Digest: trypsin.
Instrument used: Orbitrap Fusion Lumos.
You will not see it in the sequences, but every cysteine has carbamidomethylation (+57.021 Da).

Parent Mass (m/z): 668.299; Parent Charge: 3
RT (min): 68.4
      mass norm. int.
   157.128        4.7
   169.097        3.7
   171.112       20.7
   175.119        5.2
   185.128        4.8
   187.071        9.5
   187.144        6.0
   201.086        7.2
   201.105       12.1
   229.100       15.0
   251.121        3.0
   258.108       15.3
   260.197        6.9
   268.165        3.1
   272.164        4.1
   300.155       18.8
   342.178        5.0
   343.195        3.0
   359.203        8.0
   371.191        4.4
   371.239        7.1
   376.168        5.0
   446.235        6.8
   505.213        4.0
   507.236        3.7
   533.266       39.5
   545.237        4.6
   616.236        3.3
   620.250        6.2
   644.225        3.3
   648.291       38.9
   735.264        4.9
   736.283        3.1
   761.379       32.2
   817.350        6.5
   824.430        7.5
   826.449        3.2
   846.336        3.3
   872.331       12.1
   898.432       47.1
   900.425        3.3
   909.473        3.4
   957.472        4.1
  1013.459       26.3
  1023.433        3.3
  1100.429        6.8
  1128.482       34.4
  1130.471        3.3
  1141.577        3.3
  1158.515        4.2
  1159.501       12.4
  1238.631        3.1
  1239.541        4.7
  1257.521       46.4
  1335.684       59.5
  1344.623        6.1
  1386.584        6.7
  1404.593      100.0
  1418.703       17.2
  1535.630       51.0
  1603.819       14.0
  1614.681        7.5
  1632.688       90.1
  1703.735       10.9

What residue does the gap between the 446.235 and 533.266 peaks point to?
The spacing comes out at 87.031. That corresponds to serine (S), residue mass 87.032.

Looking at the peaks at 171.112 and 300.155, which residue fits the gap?
It works out to 129.043, which fits glutamate (E) (residue mass 129.043).

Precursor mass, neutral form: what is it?
Result 2001.875 Da; calc: (m/z − 1.00728) × 3.

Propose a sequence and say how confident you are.
LGEAPMFEDDHLDSSPSR - very high

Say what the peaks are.
* 175.12 = y1
* 359.20 = y3
* 446.24 = y4
* 533.27 = y5
* 648.29 = y6
* 761.38 = y7
* 898.43 = y8
* 1013.46 = y9
* 507.24 = y9^2
* 1128.48 = y10
* 1257.52 = y11
* 1404.59 = y12
* 1535.63 = y13
* 1632.69 = y14
* 1703.74 = y15
* 171.11 = b2
* 300.16 = b3
* 371.19 = b4
* 342.18 = y3-NH3
* 1386.58 = y12-H2O
* 1614.68 = y14-H2O
* 272.16 = a3
* 343.20 = a4
* 169.10 = AP internal
* 187.07 = GE internal
* 201.09 = EA internal
* 201.11 = PM-CO internal
* 229.10 = PM internal
* 258.11 = GEA internal
* 376.17 = PMF internal
* 505.21 = PMFE internal
* 735.26 = PMFEDD internal

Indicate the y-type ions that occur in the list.
y1, y3, y4, y5, y6, y7, y8, y9, y10, y11, y12, y13, y14 and y15.

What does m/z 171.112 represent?
m/z 171.112 corresponds to b2, i.e. the first 2 residues (LG), charge 1+.

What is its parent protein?
Uncharacterized protein (g.31471, A0A1B6F3T3, Cuerna arida), residues 208 to 225.